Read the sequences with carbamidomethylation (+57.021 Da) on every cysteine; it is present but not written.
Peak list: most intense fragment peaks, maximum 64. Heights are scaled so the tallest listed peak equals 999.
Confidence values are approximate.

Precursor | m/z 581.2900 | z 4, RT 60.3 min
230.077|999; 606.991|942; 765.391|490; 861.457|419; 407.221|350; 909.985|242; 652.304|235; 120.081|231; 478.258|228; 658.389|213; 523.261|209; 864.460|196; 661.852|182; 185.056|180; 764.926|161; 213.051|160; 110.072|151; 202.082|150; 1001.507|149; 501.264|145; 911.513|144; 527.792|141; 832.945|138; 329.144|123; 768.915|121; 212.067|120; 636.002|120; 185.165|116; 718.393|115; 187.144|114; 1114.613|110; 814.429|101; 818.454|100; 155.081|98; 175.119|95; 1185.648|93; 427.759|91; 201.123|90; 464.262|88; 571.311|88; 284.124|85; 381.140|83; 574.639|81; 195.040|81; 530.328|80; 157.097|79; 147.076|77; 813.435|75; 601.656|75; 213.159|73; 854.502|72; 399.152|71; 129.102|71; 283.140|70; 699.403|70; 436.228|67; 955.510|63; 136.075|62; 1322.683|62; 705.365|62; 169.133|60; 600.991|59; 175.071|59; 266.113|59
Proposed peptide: DNVSSPGGATIHALHVLESGGFR as its M+1 isotope (90%)
Modified residues: none
Elemental formula: C100H157N31O33
Intensity explained: 68%
Protein match: Pyrroline-5-carboxylate reductase 1, mitochondrial (PYCR1, P32322)
Neutral mass: 2321.131 Da (M+1 peak)
Stretches of unproven order: D1-N2, G8-A9, G20-F22
Assignments: 175.119 -> y1, 436.228 -> y4, 523.261 -> y5, 652.304 -> y6, 765.391 -> y7, 864.460 -> y8, 1001.507 -> y9, 501.264 -> y9++, 1114.613 -> y10, 1185.648 -> y11, 1322.683 -> y12, 661.852 -> y12++, 718.393 -> y13++, 768.915 -> y14++, 832.945 -> y16++, 861.457 -> y17++, 574.639 -> y17+++, 909.985 -> y18++, 606.991 -> y18+++, 636.002 -> y19+++, 230.077 -> b2, 329.144 -> b3, 212.067 -> b2-H2O, 213.051 -> b2-NH3, 399.152 -> b4-NH3, 202.082 -> a2, 147.076 -> internal SS-CO, 155.081 -> internal PG, 175.071 -> internal SS, 185.165 -> internal VL-CO, 213.159 -> internal VL, 283.140 -> internal PGGA, 110.072 -> H immonium, 120.081 -> F immonium

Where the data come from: Biological source: Homo sapiens. The sample was digested using trypsin. These are HCD spectra.